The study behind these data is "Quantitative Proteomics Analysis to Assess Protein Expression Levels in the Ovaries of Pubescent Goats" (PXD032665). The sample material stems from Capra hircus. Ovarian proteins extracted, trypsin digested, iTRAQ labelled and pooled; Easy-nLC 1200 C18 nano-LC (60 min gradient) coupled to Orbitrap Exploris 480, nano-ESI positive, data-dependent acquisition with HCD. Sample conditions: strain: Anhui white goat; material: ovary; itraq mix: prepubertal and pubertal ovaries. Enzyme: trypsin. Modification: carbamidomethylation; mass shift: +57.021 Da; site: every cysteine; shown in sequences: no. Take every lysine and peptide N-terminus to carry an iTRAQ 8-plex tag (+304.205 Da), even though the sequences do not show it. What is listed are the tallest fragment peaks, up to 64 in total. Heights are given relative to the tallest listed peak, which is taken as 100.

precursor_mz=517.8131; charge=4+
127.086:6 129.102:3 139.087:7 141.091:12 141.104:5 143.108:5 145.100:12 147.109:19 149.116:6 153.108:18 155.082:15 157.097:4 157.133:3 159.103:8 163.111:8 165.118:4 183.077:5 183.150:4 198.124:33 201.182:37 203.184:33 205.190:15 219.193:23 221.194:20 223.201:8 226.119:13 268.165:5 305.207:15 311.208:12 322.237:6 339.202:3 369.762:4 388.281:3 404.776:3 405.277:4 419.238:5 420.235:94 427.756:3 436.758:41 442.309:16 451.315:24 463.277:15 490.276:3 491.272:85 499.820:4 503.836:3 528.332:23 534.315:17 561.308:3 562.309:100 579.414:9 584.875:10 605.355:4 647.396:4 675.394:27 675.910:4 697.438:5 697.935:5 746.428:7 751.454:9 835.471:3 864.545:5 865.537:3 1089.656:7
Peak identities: 451.315 y1, 442.309 y2^2, 499.820 y3^2, 528.332 y4^2, 584.875 y5^2, 420.235 b1, 491.272 b2, 562.309 b3, 675.394 b4, 746.428 b5, 463.277 a2, 534.315 a3, 647.396 a4, 127.086 internal AT[Dehydrated]-CO, 155.082 internal AT[Dehydrated], 226.119 internal AT[Dehydrated]A, 268.165 internal LAT[Dehydrated], 339.202 internal ALAT[Dehydrated], 605.355 internal GDK, 305.207 whole tag
Best match: DAALAT[Dehydrated]ALGDKK (prob. 90%)
Modified residues: dehydration on T6 | Formula: C71[13C]21H158N23[15N]3O26 | Theoretical neutral mass: 2067.2456 Da | Precursor error: -10.8 ppm | Bonds covered: 10 of 11 | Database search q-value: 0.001 | Order not shown by the fragments: T6-A7